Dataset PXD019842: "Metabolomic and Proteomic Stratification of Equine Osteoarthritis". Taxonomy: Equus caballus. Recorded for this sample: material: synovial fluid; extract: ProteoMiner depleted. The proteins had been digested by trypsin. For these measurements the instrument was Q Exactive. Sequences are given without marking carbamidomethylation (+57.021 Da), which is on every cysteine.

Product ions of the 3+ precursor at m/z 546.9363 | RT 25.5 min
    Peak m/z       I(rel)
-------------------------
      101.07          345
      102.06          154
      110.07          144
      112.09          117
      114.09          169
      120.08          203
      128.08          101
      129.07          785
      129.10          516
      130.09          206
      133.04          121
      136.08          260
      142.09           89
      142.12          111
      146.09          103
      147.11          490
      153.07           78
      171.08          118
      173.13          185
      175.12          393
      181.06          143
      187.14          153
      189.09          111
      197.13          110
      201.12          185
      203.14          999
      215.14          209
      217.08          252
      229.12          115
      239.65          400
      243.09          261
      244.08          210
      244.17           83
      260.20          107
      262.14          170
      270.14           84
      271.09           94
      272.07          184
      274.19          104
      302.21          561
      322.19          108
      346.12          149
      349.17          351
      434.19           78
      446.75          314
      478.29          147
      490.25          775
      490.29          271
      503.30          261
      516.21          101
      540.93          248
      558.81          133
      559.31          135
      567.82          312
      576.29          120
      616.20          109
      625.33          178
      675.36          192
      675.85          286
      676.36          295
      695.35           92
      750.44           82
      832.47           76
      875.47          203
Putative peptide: QCTDEISIVDRFR
Chance of being right: 0.99
Modifications: only the fixed ones
Calculated mass: 1637.7832 Da
Precursor error: +2.4 ppm
Bonds covered: 8 of 12
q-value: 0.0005
From protein: Uncharacterized protein (LOC102150493, A0A9L0RZN3)
Taxon: Equus caballus
Measured neutral mass: 1637.787 Da
Stretches of unproven order: Q1-C2, S7-D10
Ion assignments:
a1: 101.07
imm. E: 102.06
imm. R-NH3: 112.09
imm. F: 120.08
imm. C(cam): 133.04
y1: 175.12
y3^2: 239.65
b2-H2O: 271.09
b2-NH3: 272.07
y2: 322.19
TDE internal: 346.12
y7^2: 446.75
y3: 478.29
y8^2: 503.30
parent-H2O^3: 540.93
y9-H2O^2: 558.81
y9-H2O^2 isotope: 559.31
y9^2: 567.82
y4-NH3: 576.29
b5-H2O: 616.20
y10^2: 625.33
y5-NH3: 675.36
y11^2: 675.85
y11^2 isotope: 676.36
y7-NH3: 875.47